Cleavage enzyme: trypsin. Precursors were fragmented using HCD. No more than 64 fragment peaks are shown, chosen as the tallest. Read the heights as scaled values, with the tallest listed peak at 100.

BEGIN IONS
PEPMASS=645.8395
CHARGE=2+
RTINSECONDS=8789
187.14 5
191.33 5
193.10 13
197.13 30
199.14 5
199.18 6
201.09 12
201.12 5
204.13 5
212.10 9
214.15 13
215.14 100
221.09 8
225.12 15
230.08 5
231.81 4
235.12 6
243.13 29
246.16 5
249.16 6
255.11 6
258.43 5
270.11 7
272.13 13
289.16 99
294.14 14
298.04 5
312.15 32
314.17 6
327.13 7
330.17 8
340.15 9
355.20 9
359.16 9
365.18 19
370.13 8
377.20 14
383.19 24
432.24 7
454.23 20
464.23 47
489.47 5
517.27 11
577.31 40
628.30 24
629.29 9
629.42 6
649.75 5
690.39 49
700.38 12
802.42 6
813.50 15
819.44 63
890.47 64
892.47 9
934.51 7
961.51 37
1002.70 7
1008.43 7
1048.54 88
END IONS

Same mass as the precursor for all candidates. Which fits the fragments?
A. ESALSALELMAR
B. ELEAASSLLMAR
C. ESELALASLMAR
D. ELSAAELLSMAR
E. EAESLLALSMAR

Candidate D.

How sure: 0.99
Fragment assignments:
ion	m/z
int(AE)	201.09
int(LS)	201.12
a2	215.14
b2-H2O	225.12
b2	243.13
y2	246.16
b3-H2O	312.15
int(AEL)	314.17
b3	330.17
int(SAAE)	359.16
y3	377.20
b4-H2O	383.19
b5-H2O	454.23
y4	464.23
y5	577.31
y6	690.39
y7	819.44
y8	890.47
y9	961.51
y10	1048.54